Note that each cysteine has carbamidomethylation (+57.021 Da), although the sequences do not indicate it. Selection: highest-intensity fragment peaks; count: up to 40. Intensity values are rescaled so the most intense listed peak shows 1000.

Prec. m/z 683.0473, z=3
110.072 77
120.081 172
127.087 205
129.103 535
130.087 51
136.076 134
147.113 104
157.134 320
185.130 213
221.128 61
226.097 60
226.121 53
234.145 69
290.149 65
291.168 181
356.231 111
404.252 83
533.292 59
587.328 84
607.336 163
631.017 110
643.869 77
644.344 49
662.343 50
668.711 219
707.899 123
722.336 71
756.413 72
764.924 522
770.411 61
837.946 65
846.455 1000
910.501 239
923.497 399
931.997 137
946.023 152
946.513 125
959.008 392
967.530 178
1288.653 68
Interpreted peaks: 846.46 [y(14)^2], 129.10 [y(1)-18], 764.92 [y(13)^2], 923.50 [y(15)-17^2], 959.01 [y(16)-17^2], 157.13 [a(2)], 185.13 [b(2)], 291.17 [y(3)], 967.53 [y(16)^2], 932.00 [y(15)^2], 136.08 [Imm-Y], 707.90 [y(12)^2], 356.23 [b(3)], 147.11 [y(1)], 587.33 [y(10)^2], 404.25 [y(4)], 643.87 [y(11)^2], 756.41 [y(13)-17^2], 234.15 [y(2)], 837.95 [y(14)-17^2], 533.29 [y(5)], 130.09 [y(1)-17], 662.34 [y(6)]
Best hit: LAK(+43.01)YNQLLRIEEELGSK (90%)
Calculated monoisotopic mass: 2046.1110 Da | Mass error: +4.4 ppm | Backbone bonds with an ion: 13 of 16 | Source protein: phosphopyruvate hydratase (LOC110073260, A0A6J0SSP7)

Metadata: Species in the dataset: Anolis carolinensis and Pogona vitticeps. Recorded for this sample: material: back skin. The proteins had been digested by trypsin. Spectra were recorded on Orbitrap Exploris 480 using HCD fragmentation.